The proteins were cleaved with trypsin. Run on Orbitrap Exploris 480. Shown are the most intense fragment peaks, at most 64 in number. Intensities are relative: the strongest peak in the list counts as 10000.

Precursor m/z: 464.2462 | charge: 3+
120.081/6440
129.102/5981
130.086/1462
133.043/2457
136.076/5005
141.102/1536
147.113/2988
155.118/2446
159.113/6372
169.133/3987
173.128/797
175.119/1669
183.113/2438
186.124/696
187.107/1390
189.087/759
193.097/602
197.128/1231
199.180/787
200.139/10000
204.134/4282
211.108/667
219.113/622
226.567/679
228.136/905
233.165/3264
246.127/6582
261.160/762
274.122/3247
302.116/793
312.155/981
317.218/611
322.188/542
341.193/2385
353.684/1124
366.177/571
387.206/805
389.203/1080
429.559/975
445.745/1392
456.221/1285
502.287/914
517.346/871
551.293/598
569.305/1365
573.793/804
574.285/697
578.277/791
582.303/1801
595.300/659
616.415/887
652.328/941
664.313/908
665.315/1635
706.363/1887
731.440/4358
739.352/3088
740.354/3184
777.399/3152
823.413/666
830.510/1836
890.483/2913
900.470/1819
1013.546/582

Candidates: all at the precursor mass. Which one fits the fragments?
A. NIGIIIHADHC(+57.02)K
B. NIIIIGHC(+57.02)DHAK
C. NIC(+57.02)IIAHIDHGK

C. Per candidate, the matched b and y ions number 3 for A, 3 for B and 14 for C.

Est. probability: 0.99
Annotated peaks: 129.102 [y1-H2O] | 130.086 [y1-NH3] | 133.043 [immonium C(cam)] | 147.113 [y1] | 186.124 [y2-H2O] | 187.107 [y2-NH3] | 200.139 [a2] | 204.134 [y2] | 211.108 [b2-NH3] | 228.136 [b2] | 322.188 [int(IAH)] | 341.193 [y3] | 353.684 [y6^2] | 366.177 [int(HID)] | 387.206 [int(IC(+57.02)I)] | 389.203 [y7^2] | 445.745 [y8^2] | 456.221 [y4] | 502.287 [y9^2] | 551.293 [y5-H2O] | 569.305 [y5] | 573.793 [y10-NH3^2] | 582.303 [y10^2] | 706.363 [y6] | 777.399 [y7] | 890.483 [y8]